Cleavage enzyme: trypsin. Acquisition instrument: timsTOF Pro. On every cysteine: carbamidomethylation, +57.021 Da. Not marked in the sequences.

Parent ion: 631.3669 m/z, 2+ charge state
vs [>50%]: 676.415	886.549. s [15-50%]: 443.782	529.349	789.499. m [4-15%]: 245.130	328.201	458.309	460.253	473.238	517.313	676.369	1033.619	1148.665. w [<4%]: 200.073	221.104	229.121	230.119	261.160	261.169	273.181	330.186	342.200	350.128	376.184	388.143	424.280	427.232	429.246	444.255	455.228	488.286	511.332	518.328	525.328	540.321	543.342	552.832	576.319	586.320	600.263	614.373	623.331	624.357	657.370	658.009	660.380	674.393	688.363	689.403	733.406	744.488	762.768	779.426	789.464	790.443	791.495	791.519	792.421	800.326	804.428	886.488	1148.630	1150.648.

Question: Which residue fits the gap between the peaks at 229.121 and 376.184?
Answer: For a gap of 147.063, the match is phenylalanine (F), with residue mass 147.068.

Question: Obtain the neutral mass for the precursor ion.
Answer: From (m/z − 1.00728) × 2 we get 1260.719 Da.

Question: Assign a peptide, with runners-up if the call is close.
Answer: IDFPIFALLGR
P(correct): 0.99

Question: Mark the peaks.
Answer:
m/z 229.12: b2
m/z 245.13: int(FP)
m/z 261.16: int(IF)
m/z 328.20: y3-NH3
m/z 376.18: b3
m/z 443.78: y8 2+
m/z 455.23: b4-H2O
m/z 458.31: y4
m/z 473.24: b4
m/z 517.31: y9 2+
m/z 529.35: y5
m/z 586.32: b5
m/z 676.42: y6
m/z 789.50: y7
m/z 804.43: b7
m/z 886.55: y8
m/z 1033.62: y9
m/z 1148.63: y10

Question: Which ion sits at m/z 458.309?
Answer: m/z: 458.309 | Ion: y4 | Description: the last 4 residues (LLGR), charge 1+

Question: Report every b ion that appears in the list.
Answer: b2, b3, b4, b5 and b7.